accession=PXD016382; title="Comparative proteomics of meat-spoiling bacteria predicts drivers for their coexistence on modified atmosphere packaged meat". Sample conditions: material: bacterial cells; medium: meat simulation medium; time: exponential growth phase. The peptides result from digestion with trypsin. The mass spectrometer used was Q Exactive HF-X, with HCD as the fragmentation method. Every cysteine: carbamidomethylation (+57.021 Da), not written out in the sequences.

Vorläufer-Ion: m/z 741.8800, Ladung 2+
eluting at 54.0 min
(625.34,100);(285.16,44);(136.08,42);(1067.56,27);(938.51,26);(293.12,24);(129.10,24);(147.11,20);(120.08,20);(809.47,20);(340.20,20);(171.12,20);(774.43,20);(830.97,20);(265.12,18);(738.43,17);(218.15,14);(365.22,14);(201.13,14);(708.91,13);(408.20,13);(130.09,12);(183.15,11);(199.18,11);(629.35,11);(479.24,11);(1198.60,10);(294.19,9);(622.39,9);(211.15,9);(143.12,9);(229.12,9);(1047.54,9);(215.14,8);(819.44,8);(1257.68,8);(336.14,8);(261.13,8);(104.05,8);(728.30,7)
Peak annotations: 147.11 (y1), 218.15 (y2), 365.22 (y3), 625.34 (y5), 738.43 (y6), 809.47 (y7), 938.51 (y8), 1067.56 (y9), 1198.60 (y10), 171.12 (b2), 285.16 (b3), 129.10 (y1-H2O), 130.09 (y1-NH3), 201.13 (y2-NH3), 728.30 (b7-NH3), 143.12 (a2), 183.15 (IP-CO internal), 211.15 (IP internal), 261.13 (PY internal), 408.20 (PYF internal), 479.24 (PYFA internal), 104.05 (immonium M), 120.08 (immonium F), 136.08 (immonium Y)
Ranking:
- IGNMEEAIPYFAK | secure, 99%
PTMs: none; Molecular formula: C68H103N15O20S; Monoisotopic mass: 1481.7225 Da; Precursor error: +15.5 ppm; Share of listed intensity explained: 71%; Bonds covered: 10 of 12